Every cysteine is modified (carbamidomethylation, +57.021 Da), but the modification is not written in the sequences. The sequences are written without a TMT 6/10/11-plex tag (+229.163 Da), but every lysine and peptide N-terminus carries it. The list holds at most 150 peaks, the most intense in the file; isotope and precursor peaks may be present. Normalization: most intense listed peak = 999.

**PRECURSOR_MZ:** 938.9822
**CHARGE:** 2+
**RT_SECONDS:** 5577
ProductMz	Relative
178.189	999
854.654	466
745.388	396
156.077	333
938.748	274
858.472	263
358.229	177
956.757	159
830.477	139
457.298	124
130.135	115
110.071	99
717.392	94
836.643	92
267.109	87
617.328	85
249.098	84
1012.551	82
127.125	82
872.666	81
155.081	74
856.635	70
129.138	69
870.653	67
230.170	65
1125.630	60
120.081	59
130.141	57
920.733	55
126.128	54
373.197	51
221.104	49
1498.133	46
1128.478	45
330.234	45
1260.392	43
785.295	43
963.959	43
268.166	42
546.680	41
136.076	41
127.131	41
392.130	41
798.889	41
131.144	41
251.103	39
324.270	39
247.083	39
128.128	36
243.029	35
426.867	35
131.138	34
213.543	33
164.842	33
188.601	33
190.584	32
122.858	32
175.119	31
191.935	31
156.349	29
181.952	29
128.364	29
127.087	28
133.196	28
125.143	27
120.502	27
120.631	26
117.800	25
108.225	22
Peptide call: QVCQLPGLFSYAQH
Est. probability: 99%
Modifications: only the fixed ones
Molecular formula: C82[13C]4H130N21[15N]O23S
Mass error: -0.3 ppm
Matched intensity: 43%
Backbone bonds with an ion: 8 of 13
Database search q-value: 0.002
Protein: Mitochondrial carrier homolog 2 (MTCH2, Q9Y6C9)
Taxon: Homo sapiens
Specificity: one end was not made by the enzyme
Order not fixed by the main ion series: P6-G7, F9-Q13
Ions assigned: 110.071 -> imm H | 120.081 -> imm F | 126.128 -> tag reporter | 127.125 -> tag reporter | 127.131 -> tag reporter | 128.128 -> tag reporter | 129.138 -> tag reporter | 130.135 -> tag reporter | 130.141 -> tag reporter | 131.138 -> tag reporter | 131.144 -> tag reporter | 136.076 -> imm Y | 156.077 -> y1 | 230.170 -> whole tag | 267.109 -> y2-NH3 | 268.166 -> int(LPG) | 330.234 -> a1 | 358.229 -> b1 | 457.298 -> b2 | 617.328 -> b3 | 717.392 -> a4 | 745.388 -> b4 | 830.477 -> a5 | 858.472 -> b5 | 1012.551 -> b7 | 1125.630 -> b8

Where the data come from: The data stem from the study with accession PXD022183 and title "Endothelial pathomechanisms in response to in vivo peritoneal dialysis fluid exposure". The analysed material came from Homo sapiens. The protease here was trypsin. Setup: Q Exactive, HCD.